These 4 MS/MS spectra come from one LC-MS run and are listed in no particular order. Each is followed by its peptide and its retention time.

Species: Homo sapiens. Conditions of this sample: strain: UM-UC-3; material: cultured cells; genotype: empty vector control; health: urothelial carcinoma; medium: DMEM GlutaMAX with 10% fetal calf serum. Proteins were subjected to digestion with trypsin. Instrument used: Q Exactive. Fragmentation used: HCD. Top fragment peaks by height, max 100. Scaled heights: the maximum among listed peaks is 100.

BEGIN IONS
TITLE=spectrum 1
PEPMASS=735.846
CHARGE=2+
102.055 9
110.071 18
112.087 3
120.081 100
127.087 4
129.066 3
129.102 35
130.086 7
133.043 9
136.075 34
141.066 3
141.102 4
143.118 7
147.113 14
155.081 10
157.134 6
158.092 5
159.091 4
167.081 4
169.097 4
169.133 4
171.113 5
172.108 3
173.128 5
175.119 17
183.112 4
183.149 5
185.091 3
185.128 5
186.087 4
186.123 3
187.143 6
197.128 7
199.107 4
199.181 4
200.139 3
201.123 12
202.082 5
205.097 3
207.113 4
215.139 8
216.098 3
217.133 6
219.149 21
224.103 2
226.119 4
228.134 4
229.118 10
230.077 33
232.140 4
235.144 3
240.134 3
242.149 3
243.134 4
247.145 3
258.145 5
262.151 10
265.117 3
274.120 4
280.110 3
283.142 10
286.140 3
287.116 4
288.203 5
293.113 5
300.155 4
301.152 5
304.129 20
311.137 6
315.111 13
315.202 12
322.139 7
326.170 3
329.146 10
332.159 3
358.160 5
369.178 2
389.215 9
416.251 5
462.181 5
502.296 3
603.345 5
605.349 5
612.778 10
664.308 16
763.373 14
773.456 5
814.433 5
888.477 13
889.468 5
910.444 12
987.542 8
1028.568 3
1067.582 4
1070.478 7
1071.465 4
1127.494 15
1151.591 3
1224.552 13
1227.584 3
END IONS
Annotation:
- E immonium, 102.06
- R-NH3 immonium, 112.09
- F immonium, 120.08
- C(cam) immonium, 133.04
- y1-NH3, 158.09
- y1, 175.12
- a2, 219.15
- b2, 247.15
- y2, 262.15
- PGC[Carbamidomethyl] internal, 315.11
- PGC[Carbamidomethyl]F internal, 462.18
- y10++, 612.78
- y5, 664.31
- y6, 763.37
- y7, 910.44
- y8, 1070.48
- y9, 1127.49
- y10, 1224.55
Putative peptide: FVPGC[Carbamidomethyl]FVC[Carbamidomethyl]LESR (0.99)
Retention time: 71.3 min

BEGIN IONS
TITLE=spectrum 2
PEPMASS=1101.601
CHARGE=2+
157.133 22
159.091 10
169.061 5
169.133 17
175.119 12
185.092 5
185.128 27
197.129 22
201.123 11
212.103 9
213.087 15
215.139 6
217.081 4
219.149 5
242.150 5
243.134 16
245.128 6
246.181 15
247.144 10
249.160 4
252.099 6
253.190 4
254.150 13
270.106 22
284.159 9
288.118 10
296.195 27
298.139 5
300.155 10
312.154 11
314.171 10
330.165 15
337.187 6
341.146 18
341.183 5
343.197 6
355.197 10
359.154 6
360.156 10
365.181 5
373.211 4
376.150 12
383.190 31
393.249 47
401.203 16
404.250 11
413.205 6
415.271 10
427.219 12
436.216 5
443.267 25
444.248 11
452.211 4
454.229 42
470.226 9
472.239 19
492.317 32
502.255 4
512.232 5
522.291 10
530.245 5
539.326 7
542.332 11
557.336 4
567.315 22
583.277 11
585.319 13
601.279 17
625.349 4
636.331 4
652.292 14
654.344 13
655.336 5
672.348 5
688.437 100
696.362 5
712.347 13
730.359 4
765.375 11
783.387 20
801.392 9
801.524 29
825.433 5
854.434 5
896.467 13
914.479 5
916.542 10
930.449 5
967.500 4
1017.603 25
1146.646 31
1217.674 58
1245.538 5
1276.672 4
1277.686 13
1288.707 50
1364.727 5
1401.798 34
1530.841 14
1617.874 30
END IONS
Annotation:
- a2, 157.13
- PV-CO internal, 169.13
- b2, 185.13
- PV internal, 197.13
- LS internal, 201.12
- TL internal, 215.14
- SE internal, 217.08
- VF-CO internal, 219.15
- LE internal, 243.13
- y2, 246.18
- VF internal, 247.14
- EGT-H2O internal, 270.11
- EGT internal, 288.12
- PVV internal, 296.20
- LEG internal, 300.16
- LSE-H2O internal, 312.15
- b3, 314.17
- LSE internal, 330.17
- y3, 393.25
- LEGT internal, 401.20
- TDLP internal, 427.22
- PVVF internal, 443.27
- b5-H2O, 454.23
- b5, 472.24
- y4, 492.32
- PVVFV internal, 542.33
- b6-H2O, 567.32
- b6, 585.32
- b7-H2O, 654.34
- b7, 672.35
- y6, 688.44
- b8-H2O, 783.39
- b8, 801.39
- y7, 801.52
- b9-H2O, 896.47
- b9, 914.48
- y8, 916.54
- b10-H2O, 967.50
- y9, 1017.60
- y10, 1146.65
- y11, 1217.67
- y12, 1288.71
- y13, 1401.80
- y14, 1530.84
- y15, 1617.87
Putative peptide: ALEGTLSELAAETDLPVVFVK (0.99)
Retention time: 122.4 min

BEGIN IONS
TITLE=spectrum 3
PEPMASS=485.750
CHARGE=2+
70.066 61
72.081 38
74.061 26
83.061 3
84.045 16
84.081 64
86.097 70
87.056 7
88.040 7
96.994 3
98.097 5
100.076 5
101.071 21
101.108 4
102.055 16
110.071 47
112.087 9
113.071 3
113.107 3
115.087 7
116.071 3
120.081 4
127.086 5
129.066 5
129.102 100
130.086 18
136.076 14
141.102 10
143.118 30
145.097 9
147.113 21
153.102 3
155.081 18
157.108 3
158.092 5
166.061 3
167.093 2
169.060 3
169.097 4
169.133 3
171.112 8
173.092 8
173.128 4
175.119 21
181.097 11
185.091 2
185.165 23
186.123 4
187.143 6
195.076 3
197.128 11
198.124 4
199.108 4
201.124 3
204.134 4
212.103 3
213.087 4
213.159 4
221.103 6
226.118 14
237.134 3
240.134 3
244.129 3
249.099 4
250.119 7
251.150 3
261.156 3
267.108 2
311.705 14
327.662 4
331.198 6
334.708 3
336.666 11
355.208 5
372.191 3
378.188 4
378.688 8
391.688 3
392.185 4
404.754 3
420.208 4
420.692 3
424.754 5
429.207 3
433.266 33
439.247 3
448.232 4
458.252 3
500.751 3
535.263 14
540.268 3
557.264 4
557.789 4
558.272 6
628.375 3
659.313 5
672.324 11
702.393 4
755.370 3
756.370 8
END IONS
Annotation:
- Q-NH3 immonium, 84.05
- L/I immonium, 86.10
- Q immonium, 101.07
- H immonium, 110.07
- R-NH3 immonium, 112.09
- a2, 143.12
- b2-H2O, 153.10
- y1-H2O, 157.11
- y1-NH3, 158.09
- b2, 171.11
- y1, 175.12
- y5-H2O++, 327.66
- y5++, 336.67
- y6-H2O++, 391.69
- y6-NH3++, 392.19
- y7-NH3++, 420.69
- y7++, 429.21
- y3, 448.23
- y4, 535.26
- y5, 672.32
Putative peptide: LGQHSC[Carbamidomethyl]LR (0.99)
Retention time: 17.4 min

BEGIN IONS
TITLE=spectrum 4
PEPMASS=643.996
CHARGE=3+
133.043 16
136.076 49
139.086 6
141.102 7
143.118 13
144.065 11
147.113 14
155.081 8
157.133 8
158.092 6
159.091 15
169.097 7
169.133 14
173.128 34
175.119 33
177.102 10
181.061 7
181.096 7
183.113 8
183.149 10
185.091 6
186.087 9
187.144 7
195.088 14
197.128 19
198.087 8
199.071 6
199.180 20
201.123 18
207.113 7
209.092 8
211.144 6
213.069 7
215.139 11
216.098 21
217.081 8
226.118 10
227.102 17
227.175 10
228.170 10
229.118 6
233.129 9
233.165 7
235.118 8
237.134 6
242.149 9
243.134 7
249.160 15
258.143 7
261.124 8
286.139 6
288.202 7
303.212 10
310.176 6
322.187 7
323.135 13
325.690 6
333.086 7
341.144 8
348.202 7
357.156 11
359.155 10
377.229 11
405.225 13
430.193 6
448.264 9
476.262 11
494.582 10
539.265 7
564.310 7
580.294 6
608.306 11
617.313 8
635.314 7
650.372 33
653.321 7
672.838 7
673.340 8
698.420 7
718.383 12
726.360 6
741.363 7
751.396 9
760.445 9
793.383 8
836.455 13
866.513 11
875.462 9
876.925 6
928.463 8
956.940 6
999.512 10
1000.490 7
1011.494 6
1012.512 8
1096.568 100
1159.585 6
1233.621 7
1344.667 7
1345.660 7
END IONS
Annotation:
- Y immonium, 136.08
- b1, 144.07
- y1-NH3, 158.09
- W immonium, 159.09
- y1, 175.12
- AGP internal, 226.12
- b2-H2O, 227.10
- y2, 288.20
- y5++, 325.69
- b3-H2O, 341.14
- PLH internal, 348.20
- b3, 359.16
- GPLH internal, 405.23
- b4, 430.19
- PQHL internal, 476.26
- y9++, 617.31
- y5, 650.37
- y6, 836.46
- y7, 999.51
- y8, 1096.57
- y9, 1233.62
Putative peptide: [Acetyl]-TTNAGPLHPYWPQHLR (0.99)
Retention time: 56.4 min